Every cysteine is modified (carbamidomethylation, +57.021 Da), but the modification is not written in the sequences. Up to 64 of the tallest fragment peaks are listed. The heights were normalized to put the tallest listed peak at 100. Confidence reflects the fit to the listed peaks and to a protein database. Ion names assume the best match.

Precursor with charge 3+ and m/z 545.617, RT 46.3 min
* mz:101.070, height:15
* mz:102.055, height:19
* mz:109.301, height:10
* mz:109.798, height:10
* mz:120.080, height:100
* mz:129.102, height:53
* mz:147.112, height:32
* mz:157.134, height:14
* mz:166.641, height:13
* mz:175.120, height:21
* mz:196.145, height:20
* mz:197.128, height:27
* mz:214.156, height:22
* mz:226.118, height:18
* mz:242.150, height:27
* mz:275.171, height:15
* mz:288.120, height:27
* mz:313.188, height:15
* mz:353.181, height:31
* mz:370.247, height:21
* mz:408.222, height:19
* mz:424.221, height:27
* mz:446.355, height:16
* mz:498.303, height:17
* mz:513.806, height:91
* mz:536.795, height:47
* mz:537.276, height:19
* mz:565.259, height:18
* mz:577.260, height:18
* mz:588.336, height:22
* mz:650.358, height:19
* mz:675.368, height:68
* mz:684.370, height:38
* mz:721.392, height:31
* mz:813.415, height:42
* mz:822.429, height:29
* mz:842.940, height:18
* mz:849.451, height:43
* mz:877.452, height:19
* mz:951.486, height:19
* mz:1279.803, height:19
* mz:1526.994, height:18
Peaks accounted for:
ion	m/z
b2-H2O++	120.08
y6	675.37
y1-H2O	129.10
b7	813.42
b6	684.37
y1	147.11
y7	822.43
internal-SEA	288.12
y5	588.34
b3	370.25
y8	951.49
immonium E	102.06
b4	498.30
immonium Q	101.07
y2	275.17
internal-IQA	313.19
Likeliest peptide: KQIQADEFSEALQK - 99%
Mods: none; Explained intensity: 46%; Source protein: Cysteine repeat modular protein A (TGRH88_069420, A0A7J6K144); Taxon: Toxoplasma gondii; Observed mass: 1633.829 Da; Order taken from the database: K1-I3, A5-D6, E10-L12

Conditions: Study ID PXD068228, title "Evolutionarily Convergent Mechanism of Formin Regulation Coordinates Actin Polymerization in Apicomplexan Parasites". organism=Toxoplasma gondii ME49. Recorded for this sample: strain: ME49; extract: in-gel tryptic digest. Proteolytic enzyme: trypsin. Recorded on Orbitrap Eclipse.